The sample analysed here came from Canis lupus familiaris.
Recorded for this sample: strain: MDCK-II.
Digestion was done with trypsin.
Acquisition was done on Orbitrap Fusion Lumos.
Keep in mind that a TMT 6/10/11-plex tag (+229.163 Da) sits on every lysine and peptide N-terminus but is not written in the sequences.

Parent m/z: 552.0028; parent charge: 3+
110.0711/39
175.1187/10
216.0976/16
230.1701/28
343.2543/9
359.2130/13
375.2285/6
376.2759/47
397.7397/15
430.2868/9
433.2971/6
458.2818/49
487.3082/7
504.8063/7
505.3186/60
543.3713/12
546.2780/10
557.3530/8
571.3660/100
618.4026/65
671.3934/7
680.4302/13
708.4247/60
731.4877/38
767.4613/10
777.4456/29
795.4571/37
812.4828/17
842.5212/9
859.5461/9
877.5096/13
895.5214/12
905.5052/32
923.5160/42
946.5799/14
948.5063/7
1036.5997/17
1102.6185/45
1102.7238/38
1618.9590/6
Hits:
* EVIHSQLLEK [99%]
Mods: only the fixed ones | Calculated mass: 1652.9867 Da | Mass error: -0.1 ppm | Explained intensity: 79% | Neutral mass: 1652.987 Da | Order not shown by the fragments: none
Marked peaks: immonium H 110.0711, internal-SQ 216.0976, intact tag 230.1701, b1 359.2130, y1 376.2759, a2 430.2868, b2 458.2818, y2-H2O 487.3082, y2 505.3186, a3 543.3713, b3 571.3660, y3 618.4026, a4 680.4302, b4 708.4247, y4 731.4877, a5 767.4613, b5-H2O 777.4456, b5 795.4571, y5-NH3 842.5212, y5 859.5461, a6 895.5214, b6-H2O 905.5052, b6 923.5160, y6 946.5799, b7 1036.5997